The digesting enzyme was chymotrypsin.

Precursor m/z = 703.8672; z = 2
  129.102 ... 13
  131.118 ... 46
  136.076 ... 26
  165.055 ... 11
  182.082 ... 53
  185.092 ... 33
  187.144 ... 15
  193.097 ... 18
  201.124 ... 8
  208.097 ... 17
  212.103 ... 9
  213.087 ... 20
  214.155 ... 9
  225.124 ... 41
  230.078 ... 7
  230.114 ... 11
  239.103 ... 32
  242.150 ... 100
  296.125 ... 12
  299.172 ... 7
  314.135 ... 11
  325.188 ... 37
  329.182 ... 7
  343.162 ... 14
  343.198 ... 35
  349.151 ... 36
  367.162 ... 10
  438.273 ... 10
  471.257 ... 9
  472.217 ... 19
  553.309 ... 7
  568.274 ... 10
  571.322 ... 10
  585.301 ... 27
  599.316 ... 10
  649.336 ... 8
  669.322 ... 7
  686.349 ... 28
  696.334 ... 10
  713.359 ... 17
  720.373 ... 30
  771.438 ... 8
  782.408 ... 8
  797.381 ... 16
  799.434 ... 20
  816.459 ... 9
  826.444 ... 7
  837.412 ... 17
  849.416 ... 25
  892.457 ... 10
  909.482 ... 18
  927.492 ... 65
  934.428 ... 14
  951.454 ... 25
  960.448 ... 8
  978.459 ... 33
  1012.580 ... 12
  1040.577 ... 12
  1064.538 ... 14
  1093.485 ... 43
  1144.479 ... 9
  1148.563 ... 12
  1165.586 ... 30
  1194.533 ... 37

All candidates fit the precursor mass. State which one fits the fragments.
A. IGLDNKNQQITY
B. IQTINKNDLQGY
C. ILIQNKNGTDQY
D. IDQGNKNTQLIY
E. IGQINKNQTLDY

B.

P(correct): 99%
Matched peaks:
- 242.150: b2
- 927.492: b8
- 182.082: y1
- 225.124: b2-NH3
- 325.188: b3-H2O
- 349.151: y3-H2O
- 343.198: b3
- 239.103: y2
- 1165.586: y10
- 136.076: immonium Y
- 951.454: y8
- 472.217: int NKND
- 909.482: b8-H2O
- 837.412: y7
- 1064.538: y9
- 934.428: y8-NH3
- 343.162: int NDL
- 1012.580: a9
- 1148.563: y10-NH3
- 1040.577: b9
- 230.114: int QT
- 438.273: b4-H2O
- 367.162: y3
- 212.103: int QT-H2O
- 214.155: a2
- 471.257: int KNDL
- 299.172: int LQG
- 230.078: int ND
- 329.182: int TIN